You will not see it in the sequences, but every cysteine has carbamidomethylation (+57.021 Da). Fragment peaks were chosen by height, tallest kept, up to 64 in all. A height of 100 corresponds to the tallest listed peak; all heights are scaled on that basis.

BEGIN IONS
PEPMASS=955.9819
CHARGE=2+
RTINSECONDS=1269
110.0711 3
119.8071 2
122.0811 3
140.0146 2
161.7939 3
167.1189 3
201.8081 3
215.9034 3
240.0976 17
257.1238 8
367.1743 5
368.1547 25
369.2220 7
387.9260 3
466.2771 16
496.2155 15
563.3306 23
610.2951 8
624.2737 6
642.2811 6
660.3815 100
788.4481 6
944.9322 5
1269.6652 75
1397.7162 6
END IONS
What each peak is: y3 +PPR 369.2220, y4 +P 466.2771, y5 +P 563.3306, y6 +P 660.3815, y7 +Q 788.4481, y11 1269.6652, y12 +Q 1397.7162, b2 +QQ 257.1238, b5 +QQ(deam)Q 642.2811, b2-NH3 240.0976, b3-H2O 367.1743, b3-NH3 368.1547, b4-H2O 496.2155, b5-H2O 624.2737, PQQQQ internal 610.2951
Ranking:
1. QQQQ(deam)QPQQQQPPPPPR (0.80)
2. QQQQQ(deam)PQQQQPPPPPR (0.05)
3. QQQQQPQQQQPPPPPR selected as M+1 (0.05)
4. QQQ(deam)QQPQQQQPPPPPR (0.05)
From protein: H2.0-like homeobox protein (HLX, Q14774) | Species: Homo sapiens

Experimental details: The sample under study is from Homo sapiens. Fragmentation: HCD.